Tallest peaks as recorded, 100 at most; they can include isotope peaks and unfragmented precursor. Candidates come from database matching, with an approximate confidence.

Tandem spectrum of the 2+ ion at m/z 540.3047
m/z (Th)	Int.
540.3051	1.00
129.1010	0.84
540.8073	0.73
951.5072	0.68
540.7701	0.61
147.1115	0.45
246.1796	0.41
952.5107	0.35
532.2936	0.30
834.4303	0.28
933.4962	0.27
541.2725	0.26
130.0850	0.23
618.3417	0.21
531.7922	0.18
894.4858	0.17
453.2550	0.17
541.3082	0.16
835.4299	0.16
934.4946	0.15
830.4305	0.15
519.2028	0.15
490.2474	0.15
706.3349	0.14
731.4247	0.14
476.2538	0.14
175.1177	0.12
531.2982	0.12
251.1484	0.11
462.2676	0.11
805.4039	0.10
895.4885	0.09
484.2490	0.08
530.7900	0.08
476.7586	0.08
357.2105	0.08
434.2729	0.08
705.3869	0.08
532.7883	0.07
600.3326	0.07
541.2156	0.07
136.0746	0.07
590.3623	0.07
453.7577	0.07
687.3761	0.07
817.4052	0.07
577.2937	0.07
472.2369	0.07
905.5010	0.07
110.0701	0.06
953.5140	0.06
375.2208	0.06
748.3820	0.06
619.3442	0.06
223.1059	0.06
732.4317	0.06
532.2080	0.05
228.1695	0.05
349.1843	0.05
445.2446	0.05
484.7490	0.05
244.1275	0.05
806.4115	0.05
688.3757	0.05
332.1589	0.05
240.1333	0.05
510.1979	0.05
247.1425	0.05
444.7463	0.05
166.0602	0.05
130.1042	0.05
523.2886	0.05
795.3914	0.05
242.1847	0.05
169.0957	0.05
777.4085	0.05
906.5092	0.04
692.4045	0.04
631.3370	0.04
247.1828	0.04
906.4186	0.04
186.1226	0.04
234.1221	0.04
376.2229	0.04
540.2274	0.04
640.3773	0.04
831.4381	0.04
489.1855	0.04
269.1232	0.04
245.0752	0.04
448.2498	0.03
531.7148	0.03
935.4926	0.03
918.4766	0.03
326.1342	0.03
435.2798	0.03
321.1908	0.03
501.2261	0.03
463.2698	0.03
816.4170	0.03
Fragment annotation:
- p(2+), 540.3051
- y1-18, 129.1010
- p(2+) isotope, 540.8073
- y8, 951.5072
- y1, 147.1115
- y2, 246.1796
- y8 isotope, 952.5107
- b7, 834.4303
- b8, 933.4962
- y1-17, 130.0850
- y5, 618.3417
- p-17(2+), 531.7922
- y7, 894.4858
- p(2+) 2nd isotope, 541.3082
- b7 isotope, 835.4299
- b8 isotope, 934.4946
- y4, 490.2474
- y6, 731.4247
- y8(2+), 476.2538
- p-18(2+), 531.2982
- b4, 462.2676
- y7 isotope, 895.4885
- y8(2+) isotope, 476.7586
- y3-18, 357.2105
- a4, 434.2729
- b6, 705.3869
- y5-18, 600.3326
- imm. Y, 136.0746
- b5, 590.3623
- b6-18, 687.3761
- b7-17, 817.4052
- y4-18, 472.2369
- a8, 905.5010
- y8 2nd isotope, 953.5140
- y3, 375.2208
- y5 isotope, 619.3442
- y6 isotope, 732.4317
- y2-18, 228.1695
- b3, 349.1843
- b4-17, 445.2446
- internal KD, 244.1275
- b6-18 isotope, 688.3757
- b3-17, 332.1589
- y1-18 isotope, 130.1042
- internal IK, 242.1847
- b2-17, 169.0957
- a8 isotope, 906.5092
- y2 isotope, 247.1828
- b2, 186.1226
- internal DE, 245.0752
- b8 2nd isotope, 935.4926
- a4 isotope, 435.2798
- a3, 321.1908
- b4 isotope, 463.2698
- b7-18, 816.4170
Match: KGYIKDEVK 99%
Formula: C49H82N12O15 | Theoretical neutral mass: 1078.6023 Da | Error: -6.9 ppm | Explained intensity: 70% | Bonds covered: 8 of 8 | Protein: Uncharacterized protein with a von Willebrand factor type A (VWA) domain-like protein (Fjoh_4337, A5FBS6) | Position in protein: 73-81 | Species: Flavobacterium johnsoniae | Order not shown by the fragments: none

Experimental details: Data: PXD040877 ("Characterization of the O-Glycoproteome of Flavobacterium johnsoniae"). Derived from Flavobacterium johnsoniae UW101. The protein sample was treated with trypsin for digestion. Tandem mass spectra were obtained on Orbitrap Fusion Lumos.